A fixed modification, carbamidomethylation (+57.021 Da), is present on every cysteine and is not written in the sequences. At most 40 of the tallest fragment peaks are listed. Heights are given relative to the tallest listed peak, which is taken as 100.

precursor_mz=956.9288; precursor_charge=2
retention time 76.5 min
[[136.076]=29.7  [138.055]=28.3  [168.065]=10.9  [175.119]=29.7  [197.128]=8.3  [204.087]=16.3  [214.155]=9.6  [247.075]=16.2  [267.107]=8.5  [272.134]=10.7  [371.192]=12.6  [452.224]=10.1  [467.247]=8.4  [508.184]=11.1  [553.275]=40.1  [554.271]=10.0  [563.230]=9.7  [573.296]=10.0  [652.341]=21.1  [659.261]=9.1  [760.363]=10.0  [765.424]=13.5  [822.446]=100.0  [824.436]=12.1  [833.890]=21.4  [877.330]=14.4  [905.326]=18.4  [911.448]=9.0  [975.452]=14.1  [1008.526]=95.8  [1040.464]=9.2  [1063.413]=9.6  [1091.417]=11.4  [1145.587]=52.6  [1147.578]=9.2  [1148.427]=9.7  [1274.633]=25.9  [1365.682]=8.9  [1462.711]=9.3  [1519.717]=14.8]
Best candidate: MDFGGMEHWGLVTYNR, 0.99
Modifications: none | Chemical formula: C85H121N23O24S2 | Precursor error: +1.8 ppm | Bond coverage: 12 of 15 | Protein match: Aminopeptidase (DPMN_193970, A0A9D3Y1E4) | Location: 387-402 | Organism: Dreissena polymorpha | Precursor neutral mass: 1911.843 Da | Order not shown by the fragments: M1-D2, Y14-N15
Marked peaks: 175.12: y1+; 452.22: y3+; 553.28: y4+; 652.34: y5+; 765.42: y6+; 822.45: y7+; 1008.53: y8+; 1145.59: y9+; 573.30: y9++; 1274.63: y10+; 1519.72: y13+; 760.36: y13++; 833.89: y14++; 247.08: b2+; 508.18: b5+; 905.33: b8+; 1091.42: b9+; 1148.43: b10+; 272.13: y2-NH3+; 877.33: a8+; 1063.41: a9+; 267.11: internal EH; 136.08: Imm-Y

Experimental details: The specimen is from Dreissena polymorpha. The proteins had been digested by trypsin. The spectra were recorded on Q Exactive HF.